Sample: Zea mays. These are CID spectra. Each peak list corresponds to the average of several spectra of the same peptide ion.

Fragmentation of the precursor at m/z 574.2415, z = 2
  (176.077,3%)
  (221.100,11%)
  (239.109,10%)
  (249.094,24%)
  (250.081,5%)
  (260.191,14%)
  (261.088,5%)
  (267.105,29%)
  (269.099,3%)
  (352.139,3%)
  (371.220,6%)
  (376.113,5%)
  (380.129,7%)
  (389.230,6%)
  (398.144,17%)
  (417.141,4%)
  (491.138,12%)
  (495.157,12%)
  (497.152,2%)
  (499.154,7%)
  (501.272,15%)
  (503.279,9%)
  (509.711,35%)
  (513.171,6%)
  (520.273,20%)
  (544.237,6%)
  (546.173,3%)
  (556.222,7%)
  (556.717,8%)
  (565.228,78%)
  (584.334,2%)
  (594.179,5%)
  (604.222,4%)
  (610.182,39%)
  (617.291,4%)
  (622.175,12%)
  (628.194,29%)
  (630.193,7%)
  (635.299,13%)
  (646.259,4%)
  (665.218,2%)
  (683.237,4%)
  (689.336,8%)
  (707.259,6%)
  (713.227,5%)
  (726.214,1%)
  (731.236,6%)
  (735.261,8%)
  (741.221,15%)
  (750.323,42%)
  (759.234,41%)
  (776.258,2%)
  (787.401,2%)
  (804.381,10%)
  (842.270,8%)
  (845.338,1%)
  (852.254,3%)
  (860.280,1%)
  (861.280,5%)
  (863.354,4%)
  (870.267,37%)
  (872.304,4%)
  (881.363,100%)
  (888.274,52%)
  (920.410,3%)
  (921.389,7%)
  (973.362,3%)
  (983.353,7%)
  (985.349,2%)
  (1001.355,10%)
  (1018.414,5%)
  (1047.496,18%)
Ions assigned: a2 = 239.109; b2-H2O = 249.094; y2 = 260.191; internal ME = 261.088; b2 = 267.105; internal HM = 269.099; y3-H2O = 371.220; internal DME = 376.113; y3 = 389.230; b3 = 398.144; internal DDME = 491.138; b4-H2O = 495.157; internal HMDD = 499.154; y8(2+) = 509.711; b4 = 513.171; y4 = 520.273; precursor-H2O(2+) = 565.228; b5-H2O = 610.182; y5-H2O = 617.291; b5 = 628.194; y5 = 635.299; a6 = 731.236; b6-H2O = 741.221; y6 = 750.323; b6 = 759.234; a7 = 860.280; y7-H2O = 863.354; b7-H2O = 870.267; y7 = 881.363; b7 = 888.274; a8 = 973.362; b8-H2O = 983.353; b8 = 1001.355; y8 = 1018.414
Candidate sequences: {"EHMDDMEIK": "high"}
Mods: none | Formula: C46H74N12O18S2